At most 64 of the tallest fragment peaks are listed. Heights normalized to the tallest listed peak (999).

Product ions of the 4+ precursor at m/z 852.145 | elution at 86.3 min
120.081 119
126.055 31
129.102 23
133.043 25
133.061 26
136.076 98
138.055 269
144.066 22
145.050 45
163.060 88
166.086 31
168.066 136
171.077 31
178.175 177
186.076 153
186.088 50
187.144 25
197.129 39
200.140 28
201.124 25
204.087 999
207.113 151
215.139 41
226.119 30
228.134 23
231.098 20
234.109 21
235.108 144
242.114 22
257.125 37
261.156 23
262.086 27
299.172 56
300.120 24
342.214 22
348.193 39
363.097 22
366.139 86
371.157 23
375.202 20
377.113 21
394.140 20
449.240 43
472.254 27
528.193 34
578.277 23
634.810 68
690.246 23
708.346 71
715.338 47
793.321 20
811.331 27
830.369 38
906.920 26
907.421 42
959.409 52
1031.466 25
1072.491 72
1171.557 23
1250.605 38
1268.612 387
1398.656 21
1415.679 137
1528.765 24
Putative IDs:
  AYITC[+57.0215]DSFSSATESTAANIFPVLEDHTSENK, 90%
PTMs: carbamidomethylation on C5; Elemental formula: C146H221N37O55S; Matched intensity: 41%; Backbone bonds with an ion: 14 of 30; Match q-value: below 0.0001; Order not fixed by the main ion series: A1-Y2, C5-S7, F8-N18, T27-E29, N30-K31
Annotation:
1268.61,y11
207.11,a2
235.11,b2
1415.68,y12
120.08,F immonium
136.08,Y immonium
1072.49,y9
708.35,y12 2+
634.81,y11 2+
299.17,int ANI
959.41,y8
715.34,y6
449.24,b4
348.19,b3
830.37,y7
1250.61,y11-H2O
257.13,int AAN
811.33,b7
472.25,int NIFP
133.04,C(cam) immonium
1528.77,y13
129.10,y1-H2O
578.28,y5
261.16,y2
1171.56,y10
363.10,int C[+57.0215]DS
1398.66,y12-NH3
377.11,int TC[+57.0215]D
793.32,b7-H2O
375.20,int NIF

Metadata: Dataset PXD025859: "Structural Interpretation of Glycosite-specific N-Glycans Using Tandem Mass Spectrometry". The sample: organism: Mus musculus; material: brain; treatment: untreated; extract: MAX glycopeptide enrichment. The digesting enzyme was trypsin. Peptides were fragmented with HCD and the spectra were recorded on Orbitrap Fusion Lumos.